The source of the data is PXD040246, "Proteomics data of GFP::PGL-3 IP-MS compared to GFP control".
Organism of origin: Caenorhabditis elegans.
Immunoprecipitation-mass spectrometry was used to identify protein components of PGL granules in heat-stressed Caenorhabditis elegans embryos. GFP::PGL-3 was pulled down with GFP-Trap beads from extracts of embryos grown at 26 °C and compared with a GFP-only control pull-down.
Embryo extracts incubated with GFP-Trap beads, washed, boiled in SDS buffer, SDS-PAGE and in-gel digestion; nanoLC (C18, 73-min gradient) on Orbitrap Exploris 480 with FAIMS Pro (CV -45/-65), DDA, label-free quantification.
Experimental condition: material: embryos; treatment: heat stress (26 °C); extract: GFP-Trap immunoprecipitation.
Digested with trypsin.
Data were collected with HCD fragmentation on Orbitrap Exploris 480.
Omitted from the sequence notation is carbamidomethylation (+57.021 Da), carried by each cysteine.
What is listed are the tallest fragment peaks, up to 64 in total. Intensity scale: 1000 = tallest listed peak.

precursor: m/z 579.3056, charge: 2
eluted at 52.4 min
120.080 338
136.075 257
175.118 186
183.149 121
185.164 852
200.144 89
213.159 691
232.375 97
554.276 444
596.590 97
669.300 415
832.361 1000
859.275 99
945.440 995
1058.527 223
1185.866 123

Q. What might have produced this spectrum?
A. VLIYDFMTR
Assignment confidence: 0.99

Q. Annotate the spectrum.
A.
- 120.080: immonium F
- 136.075: immonium Y
- 175.118: y1
- 185.164: a2
- 213.159: b2
- 554.276: y4
- 669.300: y5
- 832.361: y6
- 945.440: y7
- 1058.527: y8

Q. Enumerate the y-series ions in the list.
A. y1, y4, y5, y6, y7 and y8.

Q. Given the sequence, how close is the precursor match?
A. Compared with the calculated m/z (579.3048), the error amounts to +1.4 ppm.

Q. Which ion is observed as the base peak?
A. The ion at m/z 832.361 is y6, corresponding to the last 6 residues (YDFMTR), charge 1+.